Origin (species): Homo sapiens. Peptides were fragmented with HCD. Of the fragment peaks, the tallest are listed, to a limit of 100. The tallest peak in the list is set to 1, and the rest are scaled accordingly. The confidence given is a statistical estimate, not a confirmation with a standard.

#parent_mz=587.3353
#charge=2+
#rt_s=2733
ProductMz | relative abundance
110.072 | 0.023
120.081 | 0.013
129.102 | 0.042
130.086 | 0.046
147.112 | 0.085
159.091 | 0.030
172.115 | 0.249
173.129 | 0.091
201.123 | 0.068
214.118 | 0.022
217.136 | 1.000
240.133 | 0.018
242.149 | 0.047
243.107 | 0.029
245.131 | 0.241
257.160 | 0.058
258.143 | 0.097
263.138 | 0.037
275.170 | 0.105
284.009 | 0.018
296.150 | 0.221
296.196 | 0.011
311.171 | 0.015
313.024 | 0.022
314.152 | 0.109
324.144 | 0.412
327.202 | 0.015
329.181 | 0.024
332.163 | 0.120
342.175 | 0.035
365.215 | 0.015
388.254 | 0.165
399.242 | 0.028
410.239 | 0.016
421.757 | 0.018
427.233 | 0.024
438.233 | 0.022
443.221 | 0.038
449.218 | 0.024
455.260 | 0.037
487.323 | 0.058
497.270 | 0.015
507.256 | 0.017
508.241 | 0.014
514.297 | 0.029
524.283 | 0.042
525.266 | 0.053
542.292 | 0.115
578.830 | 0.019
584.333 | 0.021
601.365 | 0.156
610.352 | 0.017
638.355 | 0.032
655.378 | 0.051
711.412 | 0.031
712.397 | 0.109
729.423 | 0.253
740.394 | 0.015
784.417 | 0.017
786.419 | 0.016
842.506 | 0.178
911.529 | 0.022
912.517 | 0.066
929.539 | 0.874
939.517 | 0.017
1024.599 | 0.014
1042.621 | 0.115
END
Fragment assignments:
- y1, 147.112
- y2, 275.170
- y3, 388.254
- y4, 487.323
- y5, 601.365
- y6, 729.423
- y6²⁺, 365.215
- y7, 842.506
- y7²⁺, 421.757
- y8, 929.539
- y9, 1042.621
- b2, 245.131
- b3, 332.163
- b7, 786.419
- y1-H2O, 129.102
- y1-NH3, 130.086
- y2-H2O, 257.160
- y2-NH3, 258.143
- y5-NH3, 584.333
- y6-NH3, 712.397
- y8-H2O, 911.529
- y8-NH3, 912.517
- b3-H2O, 314.152
- b4-H2O, 427.233
- a2, 217.136
- internal-LS-CO, 173.129
- internal-LS, 201.123
- internal-NV, 214.118
- internal-LQ, 242.149
- internal-QN, 243.107
- internal-SLQ-H2O, 311.171
- internal-NVI, 327.202
- internal-SLQ, 329.181
- internal-QNV, 342.175
- internal-SLQN, 443.221
- internal-LQNV, 455.260
Interpretation: MLSLQNVIQK, firm, 99%
Modifications: none | Molecular formula: C51H92N14O15S | Calculated mass: 1172.6587 Da | Mass error: -2.3 ppm | From protein: Armadillo repeat-containing protein 1 (ARMC1, Q9NVT9) | Residues the ladder does not order: none